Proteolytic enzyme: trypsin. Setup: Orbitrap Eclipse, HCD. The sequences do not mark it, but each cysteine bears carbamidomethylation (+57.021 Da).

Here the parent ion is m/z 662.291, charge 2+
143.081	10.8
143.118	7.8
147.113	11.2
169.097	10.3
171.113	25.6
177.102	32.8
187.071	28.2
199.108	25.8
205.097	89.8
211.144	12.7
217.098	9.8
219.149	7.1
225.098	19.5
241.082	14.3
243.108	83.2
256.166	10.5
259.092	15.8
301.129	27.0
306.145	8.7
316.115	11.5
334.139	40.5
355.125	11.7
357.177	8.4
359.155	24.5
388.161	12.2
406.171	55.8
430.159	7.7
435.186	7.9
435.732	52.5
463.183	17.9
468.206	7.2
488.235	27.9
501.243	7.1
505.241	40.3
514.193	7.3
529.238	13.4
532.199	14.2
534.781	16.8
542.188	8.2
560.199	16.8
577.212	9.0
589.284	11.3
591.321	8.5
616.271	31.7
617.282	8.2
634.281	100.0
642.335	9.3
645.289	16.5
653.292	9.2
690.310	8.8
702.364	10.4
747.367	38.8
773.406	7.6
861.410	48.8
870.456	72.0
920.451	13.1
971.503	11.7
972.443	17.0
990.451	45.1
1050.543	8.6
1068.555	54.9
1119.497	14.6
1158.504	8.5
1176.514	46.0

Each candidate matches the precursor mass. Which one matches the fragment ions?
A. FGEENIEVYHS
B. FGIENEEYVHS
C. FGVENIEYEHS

Option A, FGEENIEVYHS.

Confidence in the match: very strong, 99%
Peaks accounted for:
| m/z | ion |
|---|---|
| 177.102 | a2 |
| 187.071 | internal GE |
| 205.097 | b2 |
| 225.098 | y2-H2O |
| 241.082 | internal EE-H2O |
| 243.108 | y2 |
| 259.092 | internal EE |
| 301.129 | internal YH |
| 306.145 | a3 |
| 316.115 | internal GEE |
| 334.139 | b3 |
| 357.177 | internal ENI |
| 388.161 | y3-H2O |
| 406.171 | y3 |
| 430.159 | internal GEEN |
| 435.186 | a4 |
| 463.183 | b4 |
| 505.241 | y4 |
| 529.238 | internal EVYH |
| 560.199 | b5-NH3 |
| 616.271 | y5-H2O |
| 634.281 | y5 |
| 653.292 | p-H2O²⁺ |
| 690.310 | b6 |
| 747.367 | y6 |
| 861.410 | y7 |
| 972.443 | y8-H2O |
| 990.451 | y8 |
| 1119.497 | y9 |
| 1158.504 | y10-H2O |
| 1176.514 | y10 |